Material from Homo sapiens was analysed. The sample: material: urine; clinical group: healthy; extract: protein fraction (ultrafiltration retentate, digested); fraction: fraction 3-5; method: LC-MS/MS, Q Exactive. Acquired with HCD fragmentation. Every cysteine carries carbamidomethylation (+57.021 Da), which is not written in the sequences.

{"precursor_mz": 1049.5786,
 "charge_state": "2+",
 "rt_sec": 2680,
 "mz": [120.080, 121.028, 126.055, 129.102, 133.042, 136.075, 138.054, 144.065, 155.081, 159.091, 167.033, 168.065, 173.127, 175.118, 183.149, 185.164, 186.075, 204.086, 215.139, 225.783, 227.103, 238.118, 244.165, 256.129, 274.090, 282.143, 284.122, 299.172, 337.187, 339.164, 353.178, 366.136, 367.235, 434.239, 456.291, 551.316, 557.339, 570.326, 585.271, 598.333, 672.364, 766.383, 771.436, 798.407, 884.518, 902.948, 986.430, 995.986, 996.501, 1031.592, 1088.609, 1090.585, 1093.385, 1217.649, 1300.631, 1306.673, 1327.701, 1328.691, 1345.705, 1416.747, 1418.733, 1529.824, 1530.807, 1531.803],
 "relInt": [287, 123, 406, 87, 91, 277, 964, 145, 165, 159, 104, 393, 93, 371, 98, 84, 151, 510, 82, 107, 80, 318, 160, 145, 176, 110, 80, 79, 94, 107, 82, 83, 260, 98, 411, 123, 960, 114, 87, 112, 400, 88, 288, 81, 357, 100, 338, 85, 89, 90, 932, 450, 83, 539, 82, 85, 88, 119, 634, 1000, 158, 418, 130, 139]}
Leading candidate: LVGPTTLAQEGFLVDTPLAR 99%
Chemical formula: C95H156N24O29
Error: -2.1 ppm
Intensity explained: 53%
Bond coverage: 13 of 19
Protein match: Glutathione hydrolase 6 (GGT6, Q6P531)
What each peak is: 175.118 y1 +R; 456.291 y4 +PLA; 557.339 y5 +T; 672.364 y6 +D; 771.436 y7 +V; 884.518 y8 +L; 1031.592 y9 +F; 1088.609 y10 +G; 1217.649 y11 +E; 1345.705 y12 +Q; 1416.747 y13 +A; 1529.824 y14 +L; 367.235 b4; 1328.691 y12-NH3; 551.316 b6-H2O; 185.164 a2; 155.081 internal GP; 215.139 internal TL; 238.118 internal GPT-H2O; 256.129 internal GPT; 120.080 Imm-F